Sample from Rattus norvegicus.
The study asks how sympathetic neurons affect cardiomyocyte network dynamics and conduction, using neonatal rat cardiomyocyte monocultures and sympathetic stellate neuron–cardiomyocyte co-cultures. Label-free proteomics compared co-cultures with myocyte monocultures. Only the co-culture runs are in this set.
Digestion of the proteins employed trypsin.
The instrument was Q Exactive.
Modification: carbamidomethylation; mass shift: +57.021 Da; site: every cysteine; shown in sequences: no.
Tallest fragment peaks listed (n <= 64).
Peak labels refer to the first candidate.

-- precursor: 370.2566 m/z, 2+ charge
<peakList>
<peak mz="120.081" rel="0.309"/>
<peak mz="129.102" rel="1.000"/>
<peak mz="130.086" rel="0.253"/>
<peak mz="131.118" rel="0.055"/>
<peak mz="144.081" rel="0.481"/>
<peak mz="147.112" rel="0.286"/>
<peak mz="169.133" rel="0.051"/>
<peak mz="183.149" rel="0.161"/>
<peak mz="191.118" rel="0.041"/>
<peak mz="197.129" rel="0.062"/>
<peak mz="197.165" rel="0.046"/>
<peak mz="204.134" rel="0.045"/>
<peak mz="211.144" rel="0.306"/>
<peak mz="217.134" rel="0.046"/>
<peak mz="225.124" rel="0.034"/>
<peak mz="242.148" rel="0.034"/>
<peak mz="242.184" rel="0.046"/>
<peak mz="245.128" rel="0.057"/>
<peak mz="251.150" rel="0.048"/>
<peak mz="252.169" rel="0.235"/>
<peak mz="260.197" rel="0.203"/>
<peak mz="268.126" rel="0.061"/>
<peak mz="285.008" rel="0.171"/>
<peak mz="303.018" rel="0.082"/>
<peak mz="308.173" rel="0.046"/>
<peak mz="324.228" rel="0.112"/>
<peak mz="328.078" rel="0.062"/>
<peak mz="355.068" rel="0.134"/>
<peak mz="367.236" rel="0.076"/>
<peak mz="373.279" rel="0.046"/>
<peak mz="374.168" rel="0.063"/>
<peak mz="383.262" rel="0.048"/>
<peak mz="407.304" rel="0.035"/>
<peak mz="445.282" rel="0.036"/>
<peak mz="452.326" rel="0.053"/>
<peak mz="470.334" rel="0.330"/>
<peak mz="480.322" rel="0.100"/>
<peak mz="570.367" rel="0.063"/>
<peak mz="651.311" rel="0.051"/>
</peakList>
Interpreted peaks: 147.112: y1 +K, 260.197: y2 +L, 373.279: y3 +L, 470.334: y4 +P, 367.236: b4, 480.322: b5 +L, 129.102: y1-H2O, 130.086: y1-NH3, 452.326: y4-H2O, 252.169: b3-H2O, 242.184: a3, 324.228: internal PLL
Proposed sequence: VLGPLLK, fairly high
Modified residues: none
Monoisotopic mass: 738.5004 Da
Mass error: -2.3 ppm
Matched intensity: 51%
Protein match: Surfeit locus protein 1 (Surf4, A0A8I5ZX53)
Position in protein: 111-117
Organism: Rattus norvegicus